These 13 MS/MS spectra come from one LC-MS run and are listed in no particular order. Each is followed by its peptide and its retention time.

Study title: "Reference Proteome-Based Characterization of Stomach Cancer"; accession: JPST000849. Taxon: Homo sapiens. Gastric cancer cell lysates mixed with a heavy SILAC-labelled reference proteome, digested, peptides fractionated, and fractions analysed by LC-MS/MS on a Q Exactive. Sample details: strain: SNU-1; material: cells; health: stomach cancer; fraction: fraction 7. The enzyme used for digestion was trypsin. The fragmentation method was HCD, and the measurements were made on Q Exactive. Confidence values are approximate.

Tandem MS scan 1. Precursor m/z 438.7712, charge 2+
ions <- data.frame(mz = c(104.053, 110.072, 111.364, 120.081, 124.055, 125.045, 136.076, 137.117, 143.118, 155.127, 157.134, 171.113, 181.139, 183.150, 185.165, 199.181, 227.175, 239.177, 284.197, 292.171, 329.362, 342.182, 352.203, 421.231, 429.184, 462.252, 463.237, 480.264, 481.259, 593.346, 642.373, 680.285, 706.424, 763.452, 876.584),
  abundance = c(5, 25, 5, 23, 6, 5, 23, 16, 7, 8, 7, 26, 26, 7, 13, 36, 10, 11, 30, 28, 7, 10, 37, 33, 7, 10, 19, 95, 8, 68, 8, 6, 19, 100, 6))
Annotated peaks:
  763.452 y7
  480.264 y4
  593.346 y5
  352.203 y3
  199.181 internal-LI-CO
  284.197 b3
  181.139 y1
  171.113 b2
  706.424 y6
  463.237 y4-NH3
  227.175 internal-LI
  462.252 y4-H2O
  143.118 a2
First choice: IGLIQGNR(+6) (confident, 99%)
tR = 33.4 min

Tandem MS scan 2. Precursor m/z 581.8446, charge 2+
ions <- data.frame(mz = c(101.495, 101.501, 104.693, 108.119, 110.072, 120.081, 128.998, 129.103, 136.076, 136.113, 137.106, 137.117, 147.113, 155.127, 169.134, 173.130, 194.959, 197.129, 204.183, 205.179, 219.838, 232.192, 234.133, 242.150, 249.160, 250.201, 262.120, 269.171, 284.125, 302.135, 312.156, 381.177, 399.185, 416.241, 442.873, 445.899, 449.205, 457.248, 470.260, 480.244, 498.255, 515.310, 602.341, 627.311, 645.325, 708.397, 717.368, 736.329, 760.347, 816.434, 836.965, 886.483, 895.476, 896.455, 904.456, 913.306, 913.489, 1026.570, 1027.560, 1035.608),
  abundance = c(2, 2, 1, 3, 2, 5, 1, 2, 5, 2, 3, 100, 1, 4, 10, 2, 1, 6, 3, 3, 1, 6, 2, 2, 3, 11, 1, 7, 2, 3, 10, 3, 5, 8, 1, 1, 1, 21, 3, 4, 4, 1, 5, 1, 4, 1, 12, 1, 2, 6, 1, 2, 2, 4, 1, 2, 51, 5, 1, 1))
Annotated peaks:
  137.117 y1-H2O
  913.489 y8
  457.248 y8²⁺
  717.368 y6
  250.201 b2
  312.156 internal-PVD
  169.134 internal-PV-CO
  416.241 y3
  269.171 y2
  197.129 internal-PV
  816.434 y7
  232.192 b2-H2O
  602.341 y5
  120.081 immonium F
  1026.570 y9
  645.325 internal-PVDSVF
  155.127 y1
  498.255 internal-PVDSV
  896.455 y8-NH3
  302.135 internal-VDS
  895.476 y8-H2O
  284.125 internal-VDS-H2O
  515.310 y4
  262.120 internal-FN
  449.205 internal-DSVF
First choice: K(+8)LPVDSVFNK(+8) (confident, 99%)
tR = 54.9 min

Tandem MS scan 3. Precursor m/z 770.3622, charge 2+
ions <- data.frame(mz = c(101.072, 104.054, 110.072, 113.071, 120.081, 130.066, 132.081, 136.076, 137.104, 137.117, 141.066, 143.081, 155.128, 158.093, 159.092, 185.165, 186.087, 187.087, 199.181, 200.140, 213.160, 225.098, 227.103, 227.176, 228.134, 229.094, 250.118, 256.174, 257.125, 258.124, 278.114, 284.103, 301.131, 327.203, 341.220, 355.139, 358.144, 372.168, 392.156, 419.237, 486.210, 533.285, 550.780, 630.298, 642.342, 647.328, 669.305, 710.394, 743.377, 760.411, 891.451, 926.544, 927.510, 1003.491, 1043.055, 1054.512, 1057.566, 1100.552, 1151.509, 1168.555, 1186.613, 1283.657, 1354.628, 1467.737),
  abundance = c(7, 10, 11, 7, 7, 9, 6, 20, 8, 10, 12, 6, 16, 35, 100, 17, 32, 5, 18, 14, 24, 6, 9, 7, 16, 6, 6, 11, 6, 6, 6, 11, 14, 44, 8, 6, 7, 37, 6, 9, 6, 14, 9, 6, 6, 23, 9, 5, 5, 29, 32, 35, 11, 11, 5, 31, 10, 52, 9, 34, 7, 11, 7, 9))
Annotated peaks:
  159.092 immonium W
  372.168 b3
  158.093 a2
  1168.555 y9
  891.451 y7
  186.087 b2
  1054.512 y8
  760.411 y6
  647.328 y5
  136.076 immonium Y
  228.134 internal-LN
  155.128 y1
  200.140 internal-LN-CO
  533.285 y4
  301.131 internal-WN
  256.174 y2
  137.117 y1-H2O
  104.054 immonium M
  669.305 y10-NH3²⁺
  419.237 y3
  1354.628 y10
  630.298 y5-NH3
  355.139 b3-NH3
  392.156 internal-NNY
  258.124 internal-AW
  229.094 internal-NN
  278.114 internal-NY
  250.118 internal-NY-CO
  486.210 b4
  743.377 y6-NH3
First choice: NAWNYMLNNYTK(+8) (confident, 99%)
tR = 87.5 min

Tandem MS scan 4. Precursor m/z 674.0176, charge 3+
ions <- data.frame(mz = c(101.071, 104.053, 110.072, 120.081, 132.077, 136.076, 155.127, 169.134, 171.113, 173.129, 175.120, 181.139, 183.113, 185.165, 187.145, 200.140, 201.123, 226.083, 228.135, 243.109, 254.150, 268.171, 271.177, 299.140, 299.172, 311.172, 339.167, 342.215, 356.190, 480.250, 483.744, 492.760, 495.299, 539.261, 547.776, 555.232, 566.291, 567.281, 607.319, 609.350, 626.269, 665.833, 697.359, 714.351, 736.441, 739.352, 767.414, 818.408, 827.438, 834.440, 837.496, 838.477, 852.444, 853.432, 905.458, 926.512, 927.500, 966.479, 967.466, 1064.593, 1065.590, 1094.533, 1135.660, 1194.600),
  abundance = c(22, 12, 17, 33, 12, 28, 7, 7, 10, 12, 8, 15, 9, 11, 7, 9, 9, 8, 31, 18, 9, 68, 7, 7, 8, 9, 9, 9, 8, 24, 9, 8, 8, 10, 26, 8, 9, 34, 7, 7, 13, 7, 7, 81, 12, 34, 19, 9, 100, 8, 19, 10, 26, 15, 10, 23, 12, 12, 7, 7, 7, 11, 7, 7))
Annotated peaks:
  827.438 y7
  714.351 y6
  268.171 y2
  739.352 b7
  567.281 y5
  120.081 immonium F
  228.135 internal-IN
  852.444 b8
  547.776 b10²⁺
  480.250 y4
  926.512 y8
  101.071 immonium Q
  243.109 internal-NQ
  110.072 immonium H
  181.139 y1
  626.269 b6
  104.053 immonium M
  966.479 b9
  1094.533 b10
  539.261 b10-NH3²⁺
  200.140 internal-IN-CO
  483.744 b9²⁺
  356.190 internal-INQ
  555.232 b5
  834.440 b8-H2O
First choice: MTGHQALINQVLFSPDSR(+6) (confident, 99%)
tR = 86.7 min

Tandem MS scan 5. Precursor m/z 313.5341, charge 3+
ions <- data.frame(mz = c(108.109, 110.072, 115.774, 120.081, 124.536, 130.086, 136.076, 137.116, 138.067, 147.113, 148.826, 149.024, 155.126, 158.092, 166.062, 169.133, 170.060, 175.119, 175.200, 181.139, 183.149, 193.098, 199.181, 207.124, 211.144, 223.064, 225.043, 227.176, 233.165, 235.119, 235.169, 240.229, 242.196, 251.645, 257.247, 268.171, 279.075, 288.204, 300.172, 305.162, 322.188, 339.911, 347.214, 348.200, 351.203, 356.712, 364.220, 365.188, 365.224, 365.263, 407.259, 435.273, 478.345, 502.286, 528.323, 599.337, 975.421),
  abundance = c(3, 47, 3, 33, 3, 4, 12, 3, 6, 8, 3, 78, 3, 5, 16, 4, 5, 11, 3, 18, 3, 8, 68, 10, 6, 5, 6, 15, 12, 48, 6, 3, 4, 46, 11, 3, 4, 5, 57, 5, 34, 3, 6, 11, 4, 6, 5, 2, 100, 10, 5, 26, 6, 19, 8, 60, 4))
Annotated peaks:
  365.224 y3
  199.181 a2
  599.337 y5
  300.172 y5²⁺
  235.119 internal-PH
  110.072 immonium H
  251.645 y4²⁺
  502.286 y4
  181.139 y1
  227.176 b2
  348.200 y3-NH3
  207.124 internal-PH-CO
  347.214 y3-H2O
  211.144 internal-LP
  356.712 y6²⁺
  268.171 y2
  183.149 internal-LP-CO
First choice: LLLPHPSR(+6) (confident, 99%)
tR = 40.2 min

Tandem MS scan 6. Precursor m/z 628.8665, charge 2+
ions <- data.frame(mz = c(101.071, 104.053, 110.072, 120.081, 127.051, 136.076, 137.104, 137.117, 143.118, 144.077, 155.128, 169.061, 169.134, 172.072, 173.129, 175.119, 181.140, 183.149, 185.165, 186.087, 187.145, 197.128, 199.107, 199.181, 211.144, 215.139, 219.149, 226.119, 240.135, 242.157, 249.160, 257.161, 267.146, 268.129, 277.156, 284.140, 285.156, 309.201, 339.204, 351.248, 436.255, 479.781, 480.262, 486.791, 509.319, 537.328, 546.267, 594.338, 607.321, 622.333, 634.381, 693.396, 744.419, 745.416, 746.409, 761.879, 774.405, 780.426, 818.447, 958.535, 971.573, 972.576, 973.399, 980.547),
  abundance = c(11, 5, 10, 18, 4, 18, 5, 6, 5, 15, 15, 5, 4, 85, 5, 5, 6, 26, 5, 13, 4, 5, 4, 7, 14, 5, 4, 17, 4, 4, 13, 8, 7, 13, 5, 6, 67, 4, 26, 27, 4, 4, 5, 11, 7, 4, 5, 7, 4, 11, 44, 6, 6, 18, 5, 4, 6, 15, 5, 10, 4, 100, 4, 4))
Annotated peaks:
  972.576 y8
  172.072 b2
  285.156 b3
  634.381 y5
  351.248 y3
  183.149 internal-IP-CO
  339.204 internal-PIQ
  745.416 y6-NH3
  226.119 internal-QP
  144.077 a2
  155.128 y1
  211.144 internal-IP
  268.129 b3-NH3
  101.071 immonium Q
  486.791 y8²⁺
  622.333 internal-PIQPW
  257.161 a3
  267.146 b3-H2O
  137.117 y1-H2O
  284.140 internal-PW
  480.262 internal-PWPV
  197.128 internal-PV
  436.255 internal-PIQP
  537.328 y4
  169.134 internal-PV-CO
First choice: NGIPIQPWPVK(+8) (confident, 99%)
tR = 84.5 min

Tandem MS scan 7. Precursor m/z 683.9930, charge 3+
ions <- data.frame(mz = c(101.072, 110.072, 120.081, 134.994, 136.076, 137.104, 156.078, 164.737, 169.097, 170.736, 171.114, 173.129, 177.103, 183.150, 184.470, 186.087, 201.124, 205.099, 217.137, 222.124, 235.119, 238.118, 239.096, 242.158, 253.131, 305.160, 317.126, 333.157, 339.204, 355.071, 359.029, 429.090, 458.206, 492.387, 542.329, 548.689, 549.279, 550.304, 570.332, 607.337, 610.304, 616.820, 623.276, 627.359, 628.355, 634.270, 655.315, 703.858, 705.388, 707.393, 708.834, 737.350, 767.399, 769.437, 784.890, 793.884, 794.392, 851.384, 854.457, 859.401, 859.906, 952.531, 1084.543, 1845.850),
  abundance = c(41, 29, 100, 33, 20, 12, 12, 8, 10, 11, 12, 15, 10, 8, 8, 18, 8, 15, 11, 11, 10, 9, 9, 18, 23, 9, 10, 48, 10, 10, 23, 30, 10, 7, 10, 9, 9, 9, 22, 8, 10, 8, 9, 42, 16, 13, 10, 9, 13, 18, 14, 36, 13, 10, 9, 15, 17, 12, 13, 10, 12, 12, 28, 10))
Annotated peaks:
  120.081 immonium F
  333.157 b3
  101.072 immonium Q
  737.350 y13²⁺
  110.072 immonium H
  1084.543 y9
  570.332 y5
  242.158 y2
  707.393 y6
  794.392 y14²⁺ 13C
  793.884 y14²⁺
  205.099 b2
  708.834 y12²⁺
  854.457 y7
  859.906 y15²⁺ 13C
  859.401 y15²⁺
  177.103 a2
  1845.850 y16
  317.126 internal-GQM
  784.890 y14-H2O²⁺
  305.160 a3
First choice: FGQMLGSNMTEFHSQISK(+8) (confident, 99%)
tR = 82.1 min

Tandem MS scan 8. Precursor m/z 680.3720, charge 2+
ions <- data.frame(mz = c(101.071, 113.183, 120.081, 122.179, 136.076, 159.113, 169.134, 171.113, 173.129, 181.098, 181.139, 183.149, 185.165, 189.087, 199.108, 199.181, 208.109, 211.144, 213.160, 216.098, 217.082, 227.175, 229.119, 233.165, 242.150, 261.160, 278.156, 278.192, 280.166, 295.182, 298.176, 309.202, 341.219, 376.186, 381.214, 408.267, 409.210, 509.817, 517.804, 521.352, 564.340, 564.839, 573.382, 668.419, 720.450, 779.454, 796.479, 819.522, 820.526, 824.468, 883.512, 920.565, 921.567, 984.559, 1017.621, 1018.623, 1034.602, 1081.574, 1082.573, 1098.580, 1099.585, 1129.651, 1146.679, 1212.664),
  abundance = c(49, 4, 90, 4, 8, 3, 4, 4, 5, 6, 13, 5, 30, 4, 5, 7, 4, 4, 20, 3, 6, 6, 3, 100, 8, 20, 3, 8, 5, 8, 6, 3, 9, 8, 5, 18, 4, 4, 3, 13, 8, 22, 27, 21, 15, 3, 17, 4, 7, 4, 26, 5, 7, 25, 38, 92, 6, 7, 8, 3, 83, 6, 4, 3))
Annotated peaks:
  233.165 a2
  120.081 immonium F
  1099.585 y9
  101.071 immonium Q
  883.512 y7
  984.559 y8
  668.419 y5
  261.160 b2
  408.267 y3
  796.479 y6
  181.139 y1
  521.352 y4
  341.219 internal-ILN
  295.182 y2
  376.186 b3
  1082.573 y9-H2O 13C
  1081.574 y9-H2O
  199.181 internal-IL-CO
  217.082 internal-DT
  227.175 internal-IL
  189.087 internal-TS
  216.098 internal-SQ
  1212.664 y10
  229.119 internal-ID
  779.454 y6-NH3
  278.156 y2-NH3
First choice: FIDTSQFILNR(+6) (confident, 99%)
tR = 87.2 min

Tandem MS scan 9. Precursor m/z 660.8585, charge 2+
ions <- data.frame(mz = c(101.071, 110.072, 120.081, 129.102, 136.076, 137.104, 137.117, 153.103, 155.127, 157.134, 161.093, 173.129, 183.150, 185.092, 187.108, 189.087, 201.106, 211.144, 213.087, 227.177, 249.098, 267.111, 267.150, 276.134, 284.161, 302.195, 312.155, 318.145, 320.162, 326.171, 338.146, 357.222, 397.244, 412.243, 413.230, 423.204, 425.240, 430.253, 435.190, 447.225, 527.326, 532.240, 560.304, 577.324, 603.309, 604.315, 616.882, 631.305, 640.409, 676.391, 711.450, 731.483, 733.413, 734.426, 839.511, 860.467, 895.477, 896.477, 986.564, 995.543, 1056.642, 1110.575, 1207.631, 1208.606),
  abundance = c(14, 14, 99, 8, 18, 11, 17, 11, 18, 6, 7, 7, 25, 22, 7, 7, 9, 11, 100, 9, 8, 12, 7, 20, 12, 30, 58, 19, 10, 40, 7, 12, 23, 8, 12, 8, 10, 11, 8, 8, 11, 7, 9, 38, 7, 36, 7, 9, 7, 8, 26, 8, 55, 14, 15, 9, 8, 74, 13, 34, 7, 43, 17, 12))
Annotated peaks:
  213.087 internal-PD
  120.081 immonium F
  896.477 y7
  312.155 internal-PDV
  733.413 y6
  1110.575 y9
  326.171 b3
  577.324 y4
  604.315 y10²⁺
  995.543 y8
  302.195 y2
  183.150 a2
  397.244 a4
  185.092 internal-PD-CO
  276.134 internal-FQ
  136.076 immonium Y
  155.127 y1
  1207.631 y10
  137.117 y1-H2O
  101.071 immonium Q
  413.230 y3-NH3
  211.144 b2
  430.253 y3
  425.240 b4
  320.162 internal-VYG
  631.305 internal-PDVYGV
  435.190 internal-DVYG
  423.204 internal-FQF
  676.391 y5
  412.243 y3-H2O
  532.240 internal-PDVYG
First choice: LPDVYGVFQFK(+8) (confident, 99%)
tR = 97.6 min

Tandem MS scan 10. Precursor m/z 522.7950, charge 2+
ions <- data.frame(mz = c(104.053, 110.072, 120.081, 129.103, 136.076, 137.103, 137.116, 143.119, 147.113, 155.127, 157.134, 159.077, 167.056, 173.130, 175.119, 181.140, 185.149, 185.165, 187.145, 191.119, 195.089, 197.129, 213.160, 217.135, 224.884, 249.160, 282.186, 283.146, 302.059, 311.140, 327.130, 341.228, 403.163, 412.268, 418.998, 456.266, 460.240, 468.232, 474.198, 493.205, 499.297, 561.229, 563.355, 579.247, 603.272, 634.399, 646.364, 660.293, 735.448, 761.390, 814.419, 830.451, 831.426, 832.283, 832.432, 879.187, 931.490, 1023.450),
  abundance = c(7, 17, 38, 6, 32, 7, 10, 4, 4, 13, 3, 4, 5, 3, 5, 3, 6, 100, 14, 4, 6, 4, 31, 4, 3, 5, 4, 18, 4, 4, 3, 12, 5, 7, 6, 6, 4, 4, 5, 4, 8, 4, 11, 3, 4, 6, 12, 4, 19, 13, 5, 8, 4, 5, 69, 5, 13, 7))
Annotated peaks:
  185.165 a2
  832.432 y8
  120.081 immonium F
  213.160 b2
  931.490 y9
  761.390 y7
  155.127 y1
  341.228 y3
  646.364 y6
  137.116 y1-H2O
  499.297 y5
  412.268 y4
  814.419 y8-H2O
  159.077 internal-SA
First choice: IVADFSASVK(+8) (confident, 99%)
tR = 50.7 min

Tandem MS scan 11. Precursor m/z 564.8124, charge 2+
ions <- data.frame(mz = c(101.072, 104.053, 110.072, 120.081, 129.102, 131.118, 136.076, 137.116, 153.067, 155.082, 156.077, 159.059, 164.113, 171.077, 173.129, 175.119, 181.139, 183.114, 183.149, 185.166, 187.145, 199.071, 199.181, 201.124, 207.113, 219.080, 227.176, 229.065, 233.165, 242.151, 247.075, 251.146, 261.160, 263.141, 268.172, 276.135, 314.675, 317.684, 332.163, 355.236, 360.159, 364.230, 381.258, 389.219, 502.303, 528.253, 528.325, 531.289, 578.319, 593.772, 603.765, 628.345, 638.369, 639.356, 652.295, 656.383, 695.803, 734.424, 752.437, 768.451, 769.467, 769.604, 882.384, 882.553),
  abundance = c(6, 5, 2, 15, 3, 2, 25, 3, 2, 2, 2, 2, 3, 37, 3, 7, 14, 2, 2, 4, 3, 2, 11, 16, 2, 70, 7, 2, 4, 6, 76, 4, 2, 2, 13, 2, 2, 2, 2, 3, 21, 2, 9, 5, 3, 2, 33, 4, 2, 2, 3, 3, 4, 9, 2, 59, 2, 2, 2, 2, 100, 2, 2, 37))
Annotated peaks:
  769.467 y6
  247.075 b2
  219.080 a2
  656.383 y5
  882.553 y7
  528.325 y4
  360.159 b3
  201.124 internal-IS
  120.081 immonium F
  181.139 y1
  268.172 y2
  199.181 internal-IL-CO
  381.258 y3
  639.356 y5-NH3
  227.176 internal-IL
  242.151 internal-LQ
  101.072 immonium Q
  389.219 internal-LQF
  104.053 immonium M
  638.369 y5-H2O
  251.146 y2-NH3
  233.165 internal-FI-CO
  355.236 internal-ILQ
  173.129 internal-IS-CO
  164.113 y1-NH3
  502.303 internal-ILQF
  261.160 internal-FI
  276.135 internal-QF
  364.230 y3-NH3
  183.114 internal-IS-H2O
  229.065 b2-H2O
  752.437 y6-NH3
  332.163 a3
First choice: DMILQFISR(+6) (confident, 99%)
tR = 92.4 min

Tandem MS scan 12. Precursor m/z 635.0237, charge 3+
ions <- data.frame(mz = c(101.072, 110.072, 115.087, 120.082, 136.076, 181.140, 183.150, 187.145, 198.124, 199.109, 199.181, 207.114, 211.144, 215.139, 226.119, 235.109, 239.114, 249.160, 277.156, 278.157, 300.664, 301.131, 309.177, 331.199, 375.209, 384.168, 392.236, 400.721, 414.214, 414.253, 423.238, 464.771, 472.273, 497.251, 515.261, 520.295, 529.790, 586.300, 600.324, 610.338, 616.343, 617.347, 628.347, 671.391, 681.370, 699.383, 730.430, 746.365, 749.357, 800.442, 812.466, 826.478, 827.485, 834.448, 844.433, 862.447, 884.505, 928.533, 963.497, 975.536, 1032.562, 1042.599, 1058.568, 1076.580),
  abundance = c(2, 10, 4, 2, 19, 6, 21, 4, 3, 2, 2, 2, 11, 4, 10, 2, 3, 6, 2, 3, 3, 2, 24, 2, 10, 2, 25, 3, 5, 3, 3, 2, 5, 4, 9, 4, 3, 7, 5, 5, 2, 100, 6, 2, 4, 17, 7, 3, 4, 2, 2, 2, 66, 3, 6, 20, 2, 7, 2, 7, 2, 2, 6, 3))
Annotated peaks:
  617.347 y5
  827.485 y7
  392.236 y3
  309.177 y5²⁺
  183.150 internal-PL-CO
  862.447 b7
  136.076 immonium Y
  699.383 b6
  211.144 internal-PL
  226.119 internal-PQ
  110.072 immonium H
  375.209 y3-NH3
  515.261 b4
  928.533 y8
  730.430 y6
  975.536 b8
  844.433 b7-H2O
  628.347 b5
  1058.568 b9-H2O
  249.160 a2
  181.140 y1
  600.324 y5-NH3
  610.338 b5-H2O
  414.214 b3
  215.139 internal-TI
  520.295 y4
  187.145 internal-TI-CO
  497.251 b4-H2O
  681.370 b6-H2O
  239.114 internal-HT
  1076.580 b9
  529.790 b9-H2O²⁺
  300.664 y5-NH3²⁺
  834.448 a7
  423.238 internal-HTIA
  198.124 internal-PQ-CO
  278.157 y2-NH3
  301.131 internal-YH
  101.072 immonium Q
  277.156 b2
  199.109 internal-TP
  671.391 a6
  235.109 internal-AY
  464.771 y8²⁺
  207.114 internal-AY-CO
First choice: IYHTIAYLTPLPQPNR(+6) (confident, 99%)
tR = 84.3 min

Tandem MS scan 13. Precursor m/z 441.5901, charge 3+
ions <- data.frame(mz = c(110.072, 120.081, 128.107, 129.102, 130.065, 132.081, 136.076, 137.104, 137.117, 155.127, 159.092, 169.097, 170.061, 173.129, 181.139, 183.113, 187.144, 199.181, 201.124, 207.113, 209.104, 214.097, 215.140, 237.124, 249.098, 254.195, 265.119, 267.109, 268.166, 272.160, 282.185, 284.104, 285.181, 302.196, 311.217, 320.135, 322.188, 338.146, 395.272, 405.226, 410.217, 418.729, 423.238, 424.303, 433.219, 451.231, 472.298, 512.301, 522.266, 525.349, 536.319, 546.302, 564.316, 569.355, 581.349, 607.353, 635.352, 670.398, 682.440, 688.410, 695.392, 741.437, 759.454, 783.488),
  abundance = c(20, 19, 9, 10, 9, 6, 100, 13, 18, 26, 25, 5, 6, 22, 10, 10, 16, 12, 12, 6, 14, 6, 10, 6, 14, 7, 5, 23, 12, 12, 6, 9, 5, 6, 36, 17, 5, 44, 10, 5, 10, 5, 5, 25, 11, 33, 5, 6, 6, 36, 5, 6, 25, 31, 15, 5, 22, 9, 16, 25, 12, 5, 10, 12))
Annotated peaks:
  136.076 immonium Y
  338.146 b3
  311.217 y3
  525.349 y5
  451.231 b4
  155.127 y1
  564.316 b5
  688.410 y6
  424.303 y4
  267.109 b2
  635.352 b6
  110.072 immonium H
  137.117 y1-H2O
  320.135 b3-H2O
  187.144 internal-TL-CO
  209.104 internal-HA
  249.098 b2-H2O
  272.160 internal-TLG
  433.219 b4-H2O
  759.454 y7
  215.140 internal-TL
  670.398 y6-H2O
  254.195 y2
  237.124 internal-YT-CO
  546.302 b5-H2O
  322.188 internal-HAL
  607.353 a6
  536.319 a5
  741.437 y7-H2O
  423.238 a4
  265.119 internal-YT
First choice: EHALLAYTLGVK(+8) (confident, 99%)
tR = 76.3 min